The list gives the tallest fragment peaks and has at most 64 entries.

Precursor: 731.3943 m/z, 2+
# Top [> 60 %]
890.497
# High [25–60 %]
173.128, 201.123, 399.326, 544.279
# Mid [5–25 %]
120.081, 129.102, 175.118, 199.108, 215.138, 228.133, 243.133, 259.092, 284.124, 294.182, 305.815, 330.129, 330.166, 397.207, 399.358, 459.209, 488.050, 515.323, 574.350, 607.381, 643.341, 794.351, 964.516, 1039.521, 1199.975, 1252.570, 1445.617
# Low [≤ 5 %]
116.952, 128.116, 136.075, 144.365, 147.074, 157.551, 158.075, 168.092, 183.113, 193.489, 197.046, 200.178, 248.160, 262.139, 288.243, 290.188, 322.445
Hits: {"SLEELPADLFVTK": "99%"}
Modified residues: none
Formula: C67H108N14O22
Matched intensity: 63%
Bond coverage: 6 of 12
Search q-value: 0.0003
Precursor neutral mass: 1460.774 Da
Order taken from the database: S1-L2, P6-D8, L9-V11, T12-K13
Labelled peaks:
* 120.08 = imm(F)
* 129.10 = y_1-H2O
* 173.13 = a_2
* 183.11 = b_2-H2O
* 201.12 = b_2
* 215.14 = internal LE-CO
* 243.13 = internal LE
* 248.16 = y_2
* 259.09 = internal EE
* 284.12 = internal PAD
* 330.17 = b_3
* 397.21 = internal LPAD
* 459.21 = b_4
* 544.28 = internal PADLF
* 607.38 = y_5
* 643.34 = internal PADLFV
* 890.50 = y_8

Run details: Species of origin: Schistosoma mansoni. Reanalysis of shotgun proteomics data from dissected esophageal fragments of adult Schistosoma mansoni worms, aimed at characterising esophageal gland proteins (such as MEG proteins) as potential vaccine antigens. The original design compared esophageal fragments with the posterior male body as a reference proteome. Sample conditions: material: esophageal fragment of adult worm; time: adult, 45 days after mouse infection. Cleavage enzyme: trypsin. MS instrument: Q Exactive HF.